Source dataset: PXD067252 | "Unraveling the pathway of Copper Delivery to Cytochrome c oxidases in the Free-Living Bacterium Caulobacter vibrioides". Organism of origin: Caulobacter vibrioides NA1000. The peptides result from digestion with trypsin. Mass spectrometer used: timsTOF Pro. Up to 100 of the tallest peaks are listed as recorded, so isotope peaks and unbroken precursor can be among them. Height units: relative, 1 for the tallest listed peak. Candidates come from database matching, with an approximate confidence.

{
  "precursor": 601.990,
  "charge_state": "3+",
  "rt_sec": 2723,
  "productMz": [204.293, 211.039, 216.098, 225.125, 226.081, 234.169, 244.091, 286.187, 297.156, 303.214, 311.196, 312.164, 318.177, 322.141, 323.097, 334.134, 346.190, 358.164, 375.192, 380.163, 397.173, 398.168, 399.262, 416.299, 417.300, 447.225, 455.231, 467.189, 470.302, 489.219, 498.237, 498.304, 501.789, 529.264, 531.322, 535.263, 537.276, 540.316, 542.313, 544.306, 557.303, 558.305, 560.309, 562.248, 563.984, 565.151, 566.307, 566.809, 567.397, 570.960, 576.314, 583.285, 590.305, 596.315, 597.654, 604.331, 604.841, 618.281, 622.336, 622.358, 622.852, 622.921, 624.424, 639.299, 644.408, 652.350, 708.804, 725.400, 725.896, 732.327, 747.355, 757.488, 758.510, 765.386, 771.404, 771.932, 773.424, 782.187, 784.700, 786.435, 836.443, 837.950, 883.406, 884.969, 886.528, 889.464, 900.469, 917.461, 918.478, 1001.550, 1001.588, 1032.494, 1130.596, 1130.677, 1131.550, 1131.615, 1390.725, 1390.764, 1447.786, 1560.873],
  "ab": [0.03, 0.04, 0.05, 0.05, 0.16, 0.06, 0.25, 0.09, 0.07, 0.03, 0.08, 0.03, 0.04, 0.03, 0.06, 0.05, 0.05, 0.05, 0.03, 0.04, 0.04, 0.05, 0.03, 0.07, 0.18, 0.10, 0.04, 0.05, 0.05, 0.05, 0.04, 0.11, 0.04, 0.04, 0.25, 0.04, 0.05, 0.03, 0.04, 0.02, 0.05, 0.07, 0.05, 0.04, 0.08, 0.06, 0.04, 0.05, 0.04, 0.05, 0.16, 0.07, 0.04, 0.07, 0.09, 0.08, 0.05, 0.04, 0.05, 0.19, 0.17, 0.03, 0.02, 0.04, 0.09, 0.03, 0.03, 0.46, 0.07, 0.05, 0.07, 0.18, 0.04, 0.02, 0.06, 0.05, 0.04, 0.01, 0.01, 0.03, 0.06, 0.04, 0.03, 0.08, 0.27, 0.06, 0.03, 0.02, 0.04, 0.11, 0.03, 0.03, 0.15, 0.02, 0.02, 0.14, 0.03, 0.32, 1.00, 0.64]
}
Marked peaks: y2+ = 303.214 | y3+ = 416.299 | y4+ = 531.322 | y5+ = 644.408 | y6+ = 757.488 | y7+ = 886.528 | y8+ = 1001.550 | y9+ = 1130.596 | y10++ = 622.358 | y11+ = 1390.764 | y12+ = 1447.786 | y13+ = 1560.873 | b2+ = 244.091 | y2-NH3+ = 286.187 | y9-NH3++ = 557.303 | y13-H2O++ = 771.932 | y14-NH3++ = 836.443 | b2-H2O+ = 226.081 | b4-NH3+ = 397.173 | a2+ = 216.098 | parent-NH3+++ = 596.315 | internal GFIE = 447.225 | internal IDLR = 498.304
Candidates: {"DQLGFIEDELIDLRK": "99%"}
Modifications: none; Elemental formula: C80H130N20O27; Monoisotopic mass: 1802.9414 Da; Intensity explained: 50%; Protein match: Membrane fusion protein (MFP) family protein (rsaE, A0A0H3C6E1); Protein positions: 186-200; Observed mass: 1802.948 Da